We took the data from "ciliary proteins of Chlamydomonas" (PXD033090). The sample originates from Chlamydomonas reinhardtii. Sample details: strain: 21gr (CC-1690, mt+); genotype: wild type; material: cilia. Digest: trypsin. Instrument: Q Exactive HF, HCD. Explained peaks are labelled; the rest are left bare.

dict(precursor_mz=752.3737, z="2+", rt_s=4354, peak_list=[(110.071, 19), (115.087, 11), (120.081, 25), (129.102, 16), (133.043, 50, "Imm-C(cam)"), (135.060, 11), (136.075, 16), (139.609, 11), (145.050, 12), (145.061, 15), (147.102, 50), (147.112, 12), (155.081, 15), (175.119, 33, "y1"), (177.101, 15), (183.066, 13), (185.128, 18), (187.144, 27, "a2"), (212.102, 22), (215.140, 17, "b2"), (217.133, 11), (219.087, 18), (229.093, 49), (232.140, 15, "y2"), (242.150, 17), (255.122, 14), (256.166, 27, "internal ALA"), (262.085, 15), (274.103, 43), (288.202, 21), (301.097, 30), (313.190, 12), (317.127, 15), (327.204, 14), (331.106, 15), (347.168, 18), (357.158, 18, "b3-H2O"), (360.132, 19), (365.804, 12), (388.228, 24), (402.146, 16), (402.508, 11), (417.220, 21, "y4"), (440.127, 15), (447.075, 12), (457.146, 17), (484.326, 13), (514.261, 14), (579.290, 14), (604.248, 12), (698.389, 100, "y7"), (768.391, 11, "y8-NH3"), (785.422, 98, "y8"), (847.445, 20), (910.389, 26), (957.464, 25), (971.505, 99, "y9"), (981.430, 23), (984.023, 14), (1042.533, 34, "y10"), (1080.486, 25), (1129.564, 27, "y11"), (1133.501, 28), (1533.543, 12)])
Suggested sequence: ITC[Carbamidomethyl]SAWSPALANGR (confidence 99%)
Mods: carbamidomethylation on C3
Mass error: +1.9 ppm
Matched intensity: 38%
Species: Chlamydomonas reinhardtii
Residues the ladder does not order: I1-T2, P8-L10, A11-N12